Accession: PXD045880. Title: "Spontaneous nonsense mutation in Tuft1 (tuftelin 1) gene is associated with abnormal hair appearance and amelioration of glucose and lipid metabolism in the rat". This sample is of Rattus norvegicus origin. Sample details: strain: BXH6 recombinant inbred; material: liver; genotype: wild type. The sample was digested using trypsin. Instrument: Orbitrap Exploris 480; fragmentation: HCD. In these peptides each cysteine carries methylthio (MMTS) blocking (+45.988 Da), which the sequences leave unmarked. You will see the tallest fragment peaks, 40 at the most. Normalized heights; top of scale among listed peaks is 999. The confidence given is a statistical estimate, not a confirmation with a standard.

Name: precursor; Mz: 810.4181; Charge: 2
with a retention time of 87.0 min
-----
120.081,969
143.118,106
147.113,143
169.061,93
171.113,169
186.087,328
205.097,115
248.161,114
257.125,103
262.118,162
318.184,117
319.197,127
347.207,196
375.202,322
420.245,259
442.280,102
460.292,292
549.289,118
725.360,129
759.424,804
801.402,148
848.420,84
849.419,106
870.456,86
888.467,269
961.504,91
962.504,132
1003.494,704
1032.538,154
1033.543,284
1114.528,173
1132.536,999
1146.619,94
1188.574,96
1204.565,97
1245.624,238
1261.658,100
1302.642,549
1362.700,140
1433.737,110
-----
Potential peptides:
1) LGFGLEDEPLETATK, 0.99
Modifications: none | Molecular formula: C72H114N16O26 | Theoretical neutral mass: 1618.8090 Da | Share of listed intensity explained: 74% | Cleavages seen: 12 of 14 | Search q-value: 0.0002 | Source protein: Erlin-2 (Erlin2, B5DEH2)
Interpreted peaks: [(120.081, "F immonium"), (143.118, "a2"), (147.113, "y1"), (171.113, "b2"), (205.097, "internal GF"), (248.161, "y2"), (262.118, "internal GFG"), (318.184, "b3"), (319.197, "y3"), (347.207, "a4"), (375.202, "b4"), (420.245, "y4"), (549.289, "y5"), (725.360, "y13^2+"), (759.424, "y7"), (801.402, "precursor-18^2+"), (870.456, "y8-18"), (888.467, "y8"), (1003.494, "y9"), (1114.528, "y10-18"), (1132.536, "y10"), (1245.624, "y11"), (1302.642, "y12")]